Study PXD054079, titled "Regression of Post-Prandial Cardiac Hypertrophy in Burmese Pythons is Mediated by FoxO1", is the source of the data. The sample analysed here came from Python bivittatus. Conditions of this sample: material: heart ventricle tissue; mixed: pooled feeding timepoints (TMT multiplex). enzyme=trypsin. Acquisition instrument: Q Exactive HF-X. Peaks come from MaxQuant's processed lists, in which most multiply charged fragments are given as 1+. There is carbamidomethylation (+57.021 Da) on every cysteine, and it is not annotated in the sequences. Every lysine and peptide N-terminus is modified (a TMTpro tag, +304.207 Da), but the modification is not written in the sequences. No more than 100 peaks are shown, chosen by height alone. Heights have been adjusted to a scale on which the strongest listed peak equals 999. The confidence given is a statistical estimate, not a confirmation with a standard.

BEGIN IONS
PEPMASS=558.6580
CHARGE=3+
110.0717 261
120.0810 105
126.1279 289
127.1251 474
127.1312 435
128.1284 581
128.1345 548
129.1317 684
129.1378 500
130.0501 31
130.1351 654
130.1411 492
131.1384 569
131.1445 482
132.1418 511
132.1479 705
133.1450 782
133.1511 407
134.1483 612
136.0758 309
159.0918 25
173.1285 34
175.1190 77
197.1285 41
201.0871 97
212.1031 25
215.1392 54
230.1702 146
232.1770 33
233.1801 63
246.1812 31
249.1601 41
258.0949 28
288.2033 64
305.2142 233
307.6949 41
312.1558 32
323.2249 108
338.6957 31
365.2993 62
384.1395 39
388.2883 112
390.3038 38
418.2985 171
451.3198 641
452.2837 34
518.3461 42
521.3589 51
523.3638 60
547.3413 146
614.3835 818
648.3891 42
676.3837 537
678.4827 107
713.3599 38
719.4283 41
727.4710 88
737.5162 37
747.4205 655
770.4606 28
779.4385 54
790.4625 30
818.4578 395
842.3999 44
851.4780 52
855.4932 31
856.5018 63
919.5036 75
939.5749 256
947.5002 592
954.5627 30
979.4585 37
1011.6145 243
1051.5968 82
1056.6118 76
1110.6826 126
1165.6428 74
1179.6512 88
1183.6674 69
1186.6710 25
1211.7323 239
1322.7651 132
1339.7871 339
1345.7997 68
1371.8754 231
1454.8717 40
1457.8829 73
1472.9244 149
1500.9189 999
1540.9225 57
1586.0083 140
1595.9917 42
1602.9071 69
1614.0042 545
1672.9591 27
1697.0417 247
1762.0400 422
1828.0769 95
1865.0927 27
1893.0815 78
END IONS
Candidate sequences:
  LEEAAEIYK | 0.99
Modifications: only the fixed ones
Formula: C64[13C]14H126N12[15N]4O23
Mass error: -0.7 ppm
Explained intensity: 65%
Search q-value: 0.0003
Source protein: N-alpha-acetyltransferase 16, NatA auxiliary subunit (NAA16, A0A9F2R8W4)
Protein's organism: Python bivittatus
Measured neutral mass: 1672.952 Da
Annotation: 126.1279 is reporter, 127.1251 is reporter, 127.1312 is reporter, 128.1284 is reporter, 128.1345 is reporter, 129.1317 is reporter, 129.1378 is reporter, 130.1351 is reporter, 130.1411 is reporter, 131.1384 is reporter, 131.1445 is reporter, 132.1418 is reporter, 132.1479 is reporter, 133.1450 is reporter, 133.1511 is reporter, 134.1483 is reporter, 136.0758 is imm Y, 305.2142 is tag ion, 307.6949 is y2++, 390.3038 is a1, 418.2985 is b1, 451.3198 is y1, 547.3413 is b2, 614.3835 is y2, 648.3891 is a3, 676.3837 is b3, 719.4283 is a4, 727.4710 is y3, 747.4205 is b4, 790.4625 is a5, 818.4578 is b5, 856.5018 is y4, 919.5036 is a6, 947.5002 is b6